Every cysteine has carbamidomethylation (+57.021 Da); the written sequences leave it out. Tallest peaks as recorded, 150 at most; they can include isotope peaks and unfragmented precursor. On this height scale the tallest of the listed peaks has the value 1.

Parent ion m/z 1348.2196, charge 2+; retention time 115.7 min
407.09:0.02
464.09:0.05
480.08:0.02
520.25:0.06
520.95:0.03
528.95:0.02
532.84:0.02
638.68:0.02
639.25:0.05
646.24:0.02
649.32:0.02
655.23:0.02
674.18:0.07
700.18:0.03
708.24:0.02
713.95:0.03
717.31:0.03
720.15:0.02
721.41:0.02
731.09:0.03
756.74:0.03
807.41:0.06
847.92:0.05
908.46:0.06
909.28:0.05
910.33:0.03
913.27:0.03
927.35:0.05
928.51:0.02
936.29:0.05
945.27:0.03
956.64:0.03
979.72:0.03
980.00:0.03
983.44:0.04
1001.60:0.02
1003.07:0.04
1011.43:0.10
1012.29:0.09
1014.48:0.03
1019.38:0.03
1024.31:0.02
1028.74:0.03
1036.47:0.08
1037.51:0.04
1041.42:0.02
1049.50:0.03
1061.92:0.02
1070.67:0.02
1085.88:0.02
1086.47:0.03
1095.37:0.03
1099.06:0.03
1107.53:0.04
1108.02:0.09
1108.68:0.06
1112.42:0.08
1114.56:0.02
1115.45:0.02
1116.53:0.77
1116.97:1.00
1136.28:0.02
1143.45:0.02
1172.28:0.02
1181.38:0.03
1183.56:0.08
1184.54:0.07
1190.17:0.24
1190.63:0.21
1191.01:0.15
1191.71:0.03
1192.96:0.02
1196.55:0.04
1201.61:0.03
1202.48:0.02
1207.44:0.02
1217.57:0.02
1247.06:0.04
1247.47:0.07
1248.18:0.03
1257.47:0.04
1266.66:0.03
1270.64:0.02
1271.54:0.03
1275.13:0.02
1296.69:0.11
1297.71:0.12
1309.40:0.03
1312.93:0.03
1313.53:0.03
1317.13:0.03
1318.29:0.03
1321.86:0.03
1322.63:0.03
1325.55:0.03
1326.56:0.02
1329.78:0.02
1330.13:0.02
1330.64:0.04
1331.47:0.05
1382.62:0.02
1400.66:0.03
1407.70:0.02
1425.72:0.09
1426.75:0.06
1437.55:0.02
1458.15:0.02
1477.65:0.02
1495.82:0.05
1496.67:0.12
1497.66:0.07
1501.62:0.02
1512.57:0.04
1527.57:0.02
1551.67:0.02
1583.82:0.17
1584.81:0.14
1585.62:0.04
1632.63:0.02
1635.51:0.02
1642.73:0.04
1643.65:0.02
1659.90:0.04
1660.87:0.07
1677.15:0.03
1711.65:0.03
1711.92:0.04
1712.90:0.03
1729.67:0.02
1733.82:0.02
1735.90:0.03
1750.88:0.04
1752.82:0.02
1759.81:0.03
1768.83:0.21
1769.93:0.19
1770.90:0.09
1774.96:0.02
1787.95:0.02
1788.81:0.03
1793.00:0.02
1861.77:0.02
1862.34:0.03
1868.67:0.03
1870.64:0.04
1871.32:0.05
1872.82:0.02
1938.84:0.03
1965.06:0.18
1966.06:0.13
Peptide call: TTNFPIGPVGQSAELFQTSSLLLFK (99%)
Elemental formula: C125H195N29O37; Monoisotopic mass: 2694.4269 Da; Precursor error: -0.8 ppm; Intensity explained: 48%; Backbone bonds with an ion: 16 of 24; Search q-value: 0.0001; From protein: Carbohydrate ABC transporter substrate-binding protein (HLI17_14160, A0A7Y2R4X7); Position in protein: 296-320; Observed mass: 2694.425 Da
Interpreted peaks:
407.09: y3
520.25: y4
807.41: y7
908.46: y8
1036.47: y9
1183.56: y10
1296.69: y11
1425.72: y12
1496.67: y13
1583.82: y14
1768.83: y16
1965.06: y18
1011.43: y19 2+
1116.97: y21 2+
1190.17: y22 2+
1297.71: y24 2+
464.09: b4
674.18: b6
927.35: b9
1112.42: b11
1270.64: b13
1512.57: b15
1407.70: y12-H2O
1750.88: y16-H2O
1095.37: b11-NH3
1382.62: b14-NH3
1642.73: b16-NH3
646.24: a6
1759.81: a17
1108.02: y21-H2O 2+ or y21-NH3 2+
909.28: y8 M+1
928.51: b9 M+1
1037.51: y9 M+1
1184.54: y10 M+1
1426.75: y12 M+1
1497.66: y13 M+1
1584.81: y14 M+1
1643.65: b16-NH3 M+1
1769.93: y16 M+1
1966.06: y18 M+1

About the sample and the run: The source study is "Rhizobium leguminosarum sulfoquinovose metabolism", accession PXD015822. Sample: Rhizobium cf. leguminosarum. Whole-cell lysates in SDS buffer, acetone precipitation, urea/thiourea resuspension, TCEP reduction, chloroacetamide alkylation, overnight trypsin digestion, C18 StageTip cleanup; label-free DDA on LTQ Orbitrap Elite. Conditions of this sample: material: whole cell lysate; treatment: sulfoquinovose. The peptides result from digestion with trypsin. Instrument and fragmentation method: LTQ Orbitrap Elite, CID. The fragment scans are low resolution (about ±0.5 m/z).